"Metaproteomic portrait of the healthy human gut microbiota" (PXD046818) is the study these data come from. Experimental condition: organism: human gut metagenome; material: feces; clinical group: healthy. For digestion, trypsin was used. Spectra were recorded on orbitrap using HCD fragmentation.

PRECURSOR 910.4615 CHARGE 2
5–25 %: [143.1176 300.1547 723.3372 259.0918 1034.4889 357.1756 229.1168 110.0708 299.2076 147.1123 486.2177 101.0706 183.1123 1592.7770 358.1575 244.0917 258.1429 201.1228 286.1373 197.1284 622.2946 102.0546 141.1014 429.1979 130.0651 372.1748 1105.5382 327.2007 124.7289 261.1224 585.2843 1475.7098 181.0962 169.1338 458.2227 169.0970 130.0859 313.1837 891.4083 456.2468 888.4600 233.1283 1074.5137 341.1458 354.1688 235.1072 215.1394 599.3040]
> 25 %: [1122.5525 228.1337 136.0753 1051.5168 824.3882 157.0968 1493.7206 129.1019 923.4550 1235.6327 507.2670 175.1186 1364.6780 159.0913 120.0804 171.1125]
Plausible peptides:
1. GVAVEELAQVTTDNFAR [99%]
PTMs: none | Theoretical neutral mass: 1818.9112 Da | Intensity explained: 75% | Bonds covered: 13 of 16 | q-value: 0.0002 | Measured neutral mass: 1818.908 Da
Marked peaks:
* 101.0706 = Q immonium
* 102.0546 = E immonium
* 120.0804 = F immonium
* 129.1019 = a2
* 143.1176 = int(VA-28)
* 157.0968 = b2
* 171.1125 = int(VA)
* 175.1186 = y1
* 183.1123 = int(VT-18)
* 201.1228 = int(VT)
* 228.1337 = b3
* 229.1168 = int(VE)
* 259.0918 = int(EE)
* 299.2076 = a4
* 300.1547 = int(AVE)
* 313.1837 = int(LAQ)
* 327.2007 = b4
* 358.1575 = int(VEE)
* 372.1748 = int(EEL)
* 429.1979 = int(AVEE)
* 456.2468 = b5
* 507.2670 = y4
* 585.2843 = b6
* 622.2946 = y5
* 723.3372 = y6
* 824.3882 = y7
* 923.4550 = y8
* 1034.4889 = y9-17
* 1051.5168 = y9
* 1122.5525 = y10
* 1235.6327 = y11
* 1364.6780 = y12
* 1475.7098 = y13-18
* 1493.7206 = y13
* 1592.7770 = y14